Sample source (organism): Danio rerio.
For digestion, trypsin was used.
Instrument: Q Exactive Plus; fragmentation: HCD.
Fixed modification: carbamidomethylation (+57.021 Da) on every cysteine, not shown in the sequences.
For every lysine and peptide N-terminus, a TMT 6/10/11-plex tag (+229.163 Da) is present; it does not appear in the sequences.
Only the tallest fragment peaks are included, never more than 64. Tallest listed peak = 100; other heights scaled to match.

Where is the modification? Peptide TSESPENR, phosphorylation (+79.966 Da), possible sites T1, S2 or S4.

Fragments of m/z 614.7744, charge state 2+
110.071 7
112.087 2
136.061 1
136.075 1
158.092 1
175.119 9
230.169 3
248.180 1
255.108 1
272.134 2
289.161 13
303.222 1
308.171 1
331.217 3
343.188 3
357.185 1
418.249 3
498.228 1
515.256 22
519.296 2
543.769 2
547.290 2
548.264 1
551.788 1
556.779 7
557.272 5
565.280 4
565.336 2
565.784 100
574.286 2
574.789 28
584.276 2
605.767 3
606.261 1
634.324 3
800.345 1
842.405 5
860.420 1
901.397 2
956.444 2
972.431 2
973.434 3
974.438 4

The modification lies on S4, hence TSES(ph)PENR. The evidence from b2 at 418.249 and b3 at 547.290 fits S4 and not S2. It is S4, and not T1, that fits b1 at 331.217, b2 at 418.249 and b3 at 547.290.

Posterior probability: 99%
Marked peaks: 112.087 [immonium R-NH3], 158.092 [y1-NH3], 175.119 [y1], 230.169 [intact tag], 272.134 [y2-NH3], 289.161 [y2], 303.222 [a1], 331.217 [b1], 418.249 [b2], 498.228 [y4-NH3], 515.256 [y4], 519.296 [a3], 547.290 [b3], 565.784 [parent-H3PO4^2], 584.276 [y5-H3PO4], 605.767 [parent-H2O^2], 606.261 [parent-NH3^2], 800.345 [y7-H3PO4], 842.405 [b6-H3PO4], 956.444 [b7-H3PO4]